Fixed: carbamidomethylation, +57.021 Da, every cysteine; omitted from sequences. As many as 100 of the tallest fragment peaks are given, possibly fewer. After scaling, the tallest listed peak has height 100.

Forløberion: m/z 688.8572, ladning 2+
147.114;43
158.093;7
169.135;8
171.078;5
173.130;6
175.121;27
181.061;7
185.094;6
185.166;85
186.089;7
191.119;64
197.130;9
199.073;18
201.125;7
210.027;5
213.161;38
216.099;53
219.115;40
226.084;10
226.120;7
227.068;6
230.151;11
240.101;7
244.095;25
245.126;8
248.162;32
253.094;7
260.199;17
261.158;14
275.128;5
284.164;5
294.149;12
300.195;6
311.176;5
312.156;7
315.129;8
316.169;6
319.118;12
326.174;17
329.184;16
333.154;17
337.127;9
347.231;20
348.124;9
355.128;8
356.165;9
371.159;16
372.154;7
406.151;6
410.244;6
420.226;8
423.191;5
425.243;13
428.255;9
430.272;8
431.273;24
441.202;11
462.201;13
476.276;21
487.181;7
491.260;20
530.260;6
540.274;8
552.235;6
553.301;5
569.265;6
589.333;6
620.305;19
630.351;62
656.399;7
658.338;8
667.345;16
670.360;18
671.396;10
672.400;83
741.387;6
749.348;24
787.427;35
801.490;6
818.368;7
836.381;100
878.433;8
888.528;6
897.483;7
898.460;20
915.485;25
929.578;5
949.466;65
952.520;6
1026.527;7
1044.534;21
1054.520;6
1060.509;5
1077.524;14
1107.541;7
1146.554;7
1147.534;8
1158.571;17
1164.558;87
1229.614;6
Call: VISQLSEEASSAR, probability 99%
Mods: none
Molecular formula: C56H97N17O23
Precursor error: +4.0 ppm
Matched intensity: 35%
Cleavages seen: 10 of 12
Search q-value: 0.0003
Precursor neutral mass: 1375.700 Da
Order taken from the database: V1-I2, S11-A12
Marked peaks: 158.093: y1-NH3 | 175.121: y1 | 185.166: a2 | 213.161: b2 | 300.195: b3 | 311.176: int(ISQ-H2O) | 329.184: int(ISQ) | 410.244: b4-H2O | 420.226: y4 | 428.255: b4 | 491.260: y5 | 530.260: y10-H2O²⁺ | 620.305: y6 | 749.348: y7 | 818.368: y8-H2O | 836.381: y8 | 949.466: y9 | 1026.527: b10-H2O | 1044.534: b10 | 1077.524: y10 | 1146.554: y11-H2O | 1147.534: y11-NH3 | 1164.558: y11
Probable second peptide in the scan: FANEQDPVEVTK/2 at m/z 688.84, with 147.114: y1 | 219.115: b2 | 248.162: y2 | 347.231: y3 | 462.201: b4 | 476.276: y4 | 672.400: y6 | 787.427: y7 | 915.485: y8 | 1158.571: y10 | 1229.614: y11

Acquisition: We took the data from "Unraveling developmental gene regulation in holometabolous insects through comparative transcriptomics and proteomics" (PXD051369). The biological source of the sample is Bombyx mori. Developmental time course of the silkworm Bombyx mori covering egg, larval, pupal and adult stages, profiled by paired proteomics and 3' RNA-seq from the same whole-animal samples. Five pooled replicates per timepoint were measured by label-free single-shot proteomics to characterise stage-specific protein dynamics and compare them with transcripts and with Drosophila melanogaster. Experimental condition: material: whole animal; time: egg, freshly laid (white); stage: egg. The enzyme used for digestion was trypsin. Fragmentation: HCD; instrument: Orbitrap Exploris 480.